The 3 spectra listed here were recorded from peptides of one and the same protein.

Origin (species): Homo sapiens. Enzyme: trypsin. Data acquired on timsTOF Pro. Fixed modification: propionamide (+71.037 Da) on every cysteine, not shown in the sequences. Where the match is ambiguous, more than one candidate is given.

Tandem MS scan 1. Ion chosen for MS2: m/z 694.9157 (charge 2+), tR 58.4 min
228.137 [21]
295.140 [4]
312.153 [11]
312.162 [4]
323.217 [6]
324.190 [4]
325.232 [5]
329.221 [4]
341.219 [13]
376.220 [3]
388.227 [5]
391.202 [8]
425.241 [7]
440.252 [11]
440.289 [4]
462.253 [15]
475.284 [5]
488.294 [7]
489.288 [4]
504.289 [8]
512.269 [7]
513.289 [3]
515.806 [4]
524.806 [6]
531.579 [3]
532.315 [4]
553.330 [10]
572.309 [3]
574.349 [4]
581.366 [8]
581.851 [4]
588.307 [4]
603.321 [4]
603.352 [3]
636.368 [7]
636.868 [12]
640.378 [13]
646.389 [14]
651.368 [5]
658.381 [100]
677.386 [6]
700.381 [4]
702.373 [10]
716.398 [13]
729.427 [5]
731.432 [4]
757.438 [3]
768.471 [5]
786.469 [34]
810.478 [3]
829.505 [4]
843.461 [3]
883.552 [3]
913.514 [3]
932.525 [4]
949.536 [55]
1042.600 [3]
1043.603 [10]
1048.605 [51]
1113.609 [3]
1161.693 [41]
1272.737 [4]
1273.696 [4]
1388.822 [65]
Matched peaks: 462.25 y4, 658.38 y6, 786.47 y7, 949.54 y8, 1048.61 y9, 524.81 y9^2, 1161.69 y10, 228.14 b2, 341.22 b3, 440.29 b4, 603.35 b5, 731.43 b6, 1042.60 b9, 329.22 y3-H2O, 640.38 y6-H2O, 768.47 y7-H2O, 932.53 y8-NH3, 515.81 y9-H2O^2, 1272.74 y11-NH3, 636.37 y11-H2O^2, 636.87 y11-NH3^2, 324.19 b3-NH3, 810.48 b7-H2O, 513.29 b9-NH3^2, 1388.82 p, 312.15 int PVD, 425.24 int PVDL, 440.25 int KPVD, 512.27 int PVDLS
Sequence: VQIVYKPVDLSK (confidence 99%)

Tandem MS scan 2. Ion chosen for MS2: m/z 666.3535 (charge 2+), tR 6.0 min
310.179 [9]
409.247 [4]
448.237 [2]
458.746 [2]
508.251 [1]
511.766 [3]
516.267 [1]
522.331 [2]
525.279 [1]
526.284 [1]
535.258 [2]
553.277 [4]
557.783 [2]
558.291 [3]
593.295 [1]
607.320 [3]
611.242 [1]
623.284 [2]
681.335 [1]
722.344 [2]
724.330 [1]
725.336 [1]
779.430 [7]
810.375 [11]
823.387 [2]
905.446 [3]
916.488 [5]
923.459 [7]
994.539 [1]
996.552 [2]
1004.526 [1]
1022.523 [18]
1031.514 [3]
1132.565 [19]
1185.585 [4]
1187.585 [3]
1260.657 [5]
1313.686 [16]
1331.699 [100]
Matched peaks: 310.18 y2, 409.25 y3, 522.33 y4, 779.43 y7, 916.49 y8, 458.75 y8^2, 1031.51 y9, 516.27 y9^2, 1132.57 y10, 1260.66 y11, 553.28 b5, 681.34 b7, 810.38 b8, 923.46 b9, 1022.52 b10, 511.77 b10^2, 1185.59 b11, 593.30 b11^2, 557.78 y10-H2O^2, 535.26 b5-H2O, 905.45 b9-H2O, 1004.53 b10-H2O, 525.28 a5, 994.54 a10, 1331.70 p, 558.29 y10-H2O^2 M+1
Sequence: AKTDHGAEIVYK (confidence 99%)

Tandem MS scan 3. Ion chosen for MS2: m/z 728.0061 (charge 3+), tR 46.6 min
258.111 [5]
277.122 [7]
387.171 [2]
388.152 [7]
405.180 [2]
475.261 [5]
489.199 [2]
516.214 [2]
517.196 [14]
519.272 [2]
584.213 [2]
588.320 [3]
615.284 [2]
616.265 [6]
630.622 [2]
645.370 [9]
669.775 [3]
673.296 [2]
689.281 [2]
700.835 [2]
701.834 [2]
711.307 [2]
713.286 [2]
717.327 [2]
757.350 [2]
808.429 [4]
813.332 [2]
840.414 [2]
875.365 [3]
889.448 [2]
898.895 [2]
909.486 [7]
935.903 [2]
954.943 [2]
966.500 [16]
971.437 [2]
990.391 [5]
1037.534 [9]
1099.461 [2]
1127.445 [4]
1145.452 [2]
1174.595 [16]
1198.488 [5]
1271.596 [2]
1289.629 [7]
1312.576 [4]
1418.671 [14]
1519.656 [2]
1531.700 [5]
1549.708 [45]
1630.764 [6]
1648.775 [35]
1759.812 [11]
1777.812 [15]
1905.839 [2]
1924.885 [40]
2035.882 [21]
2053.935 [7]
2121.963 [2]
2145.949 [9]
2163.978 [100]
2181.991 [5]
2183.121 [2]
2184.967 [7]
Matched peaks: 475.26 y4, 645.37 y6, 808.43 y7, 909.49 y8, 966.50 y9, 1037.53 y10, 519.27 y10^2, 1174.60 y11, 1289.63 y12, 1418.67 y13, 1549.71 y14, 1648.78 y15, 1777.81 y16, 1924.89 y17, 2053.94 y18, 258.11 b2, 405.18 b3, 1145.45 b9, 2035.88 b18, 1271.60 y12-H2O, 700.84 y13-H2O^2, 1531.70 y14-H2O, 1630.76 y15-H2O, 1759.81 y16-H2O, 387.17 b3-H2O, 388.15 b3-NH3, 516.21 b4-H2O, 517.20 b4-NH3, 615.28 b5-H2O, 616.27 b5-NH3, 875.37 b7-H2O, 990.39 b8-H2O, 1127.45 b9-H2O, 1198.49 b10-H2O, 2181.99 p, 489.20 int EVME
Sequence: QEFEVMEDHAGTYGLGDRK (confidence 99%)

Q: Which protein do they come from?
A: Microtubule-associated protein tau (MAPT, P10636).

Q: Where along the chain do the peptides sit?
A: QEFEVMEDHAGTYGLGDRK (6-24), VQIVYKPVDLSK (623-634), AKTDHGAEIVYK (701-712).

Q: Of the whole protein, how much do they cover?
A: covered=43; length=758 residues; coverage=6%